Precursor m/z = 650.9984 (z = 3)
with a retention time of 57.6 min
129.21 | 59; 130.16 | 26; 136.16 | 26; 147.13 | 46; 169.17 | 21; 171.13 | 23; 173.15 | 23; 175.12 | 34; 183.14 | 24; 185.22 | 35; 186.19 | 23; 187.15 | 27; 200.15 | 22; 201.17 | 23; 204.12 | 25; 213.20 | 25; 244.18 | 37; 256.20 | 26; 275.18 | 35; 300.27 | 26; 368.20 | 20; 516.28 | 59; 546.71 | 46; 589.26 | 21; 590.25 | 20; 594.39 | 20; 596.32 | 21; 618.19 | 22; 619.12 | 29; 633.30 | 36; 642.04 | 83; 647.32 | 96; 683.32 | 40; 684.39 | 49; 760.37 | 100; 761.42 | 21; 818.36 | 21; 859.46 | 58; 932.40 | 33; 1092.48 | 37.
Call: RVPYMLVC(+57.02)GDKEVEAGK
How sure: almost certain, 99%
PTMs: carbamidomethylation on C8 | Calculated monoisotopic mass: 1949.9703 Da | Bond coverage: 8 of 16 | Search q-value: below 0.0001 | Precursor neutral mass: 1949.973 Da | Order taken from the database: R1-V2, P3-Y4, L6-V7, G9-E14
Explained peaks:
| m/z | ion |
|---|---|
| 147.13 | y1 |
| 204.12 | y2 |
| 275.18 | y3 |
| 932.40 | y9 |
| 1092.48 | y10 |
| 546.71 | y10++ |
| 256.20 | b2 |
| 516.28 | b4 |
| 647.32 | b5 |
| 859.46 | b7 |
| 187.15 | y2-NH3 |
| 596.32 | y11++ or b10++ |
| 760.37 | y7 or b6 |
| 136.16 | immonium Y |

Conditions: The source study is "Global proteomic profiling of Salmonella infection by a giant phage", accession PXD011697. The biological source of the sample is Salmonella phage SPN3US. Experimental condition: material: cells; medium: M9CA medium with glucose. The protease used was trypsin. Instrument = Orbitrap Fusion Lumos. Fragment m/z values are accurate only to about 0.5.